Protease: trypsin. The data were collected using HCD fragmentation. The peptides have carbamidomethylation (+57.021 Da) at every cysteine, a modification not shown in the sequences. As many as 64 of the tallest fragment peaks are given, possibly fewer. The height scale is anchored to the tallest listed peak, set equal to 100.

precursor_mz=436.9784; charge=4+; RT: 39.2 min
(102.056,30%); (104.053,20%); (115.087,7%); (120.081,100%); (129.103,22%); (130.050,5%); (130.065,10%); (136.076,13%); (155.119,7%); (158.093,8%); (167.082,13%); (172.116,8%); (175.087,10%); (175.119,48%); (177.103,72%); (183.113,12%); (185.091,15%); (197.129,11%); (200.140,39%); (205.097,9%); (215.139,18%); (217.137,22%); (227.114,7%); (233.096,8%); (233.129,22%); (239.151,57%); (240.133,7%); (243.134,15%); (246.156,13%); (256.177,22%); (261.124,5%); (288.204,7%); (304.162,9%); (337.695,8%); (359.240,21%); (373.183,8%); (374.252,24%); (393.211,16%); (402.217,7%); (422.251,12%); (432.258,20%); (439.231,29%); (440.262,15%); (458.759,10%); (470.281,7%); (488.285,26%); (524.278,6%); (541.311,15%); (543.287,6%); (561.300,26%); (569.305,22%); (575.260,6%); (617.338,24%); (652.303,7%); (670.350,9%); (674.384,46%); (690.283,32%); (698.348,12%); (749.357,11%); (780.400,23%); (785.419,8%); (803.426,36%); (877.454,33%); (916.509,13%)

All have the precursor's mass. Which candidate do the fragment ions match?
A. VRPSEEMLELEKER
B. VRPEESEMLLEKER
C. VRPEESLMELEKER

Answer: A, VRPSEEMLELEKER.

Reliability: high
Assigned peaks:
m/z 102.056: imm E
m/z 104.053: imm M
m/z 158.093: y1-NH3
m/z 175.119: y1
m/z 239.151: b2-NH3
m/z 256.177: b2
m/z 304.162: y2
m/z 337.695: y5++
m/z 373.183: y12++++
m/z 393.211: y6-H2O++
m/z 402.217: y6++
m/z 422.251: b4-H2O
m/z 432.258: y3
m/z 440.262: b4
m/z 458.759: y7++
m/z 524.278: y8++
m/z 541.311: a5
m/z 543.287: y4-H2O
m/z 561.300: y4
m/z 569.305: b5
m/z 670.350: a6
m/z 674.384: y5
m/z 698.348: b6
m/z 785.419: y6-H2O
m/z 803.426: y6
m/z 916.509: y7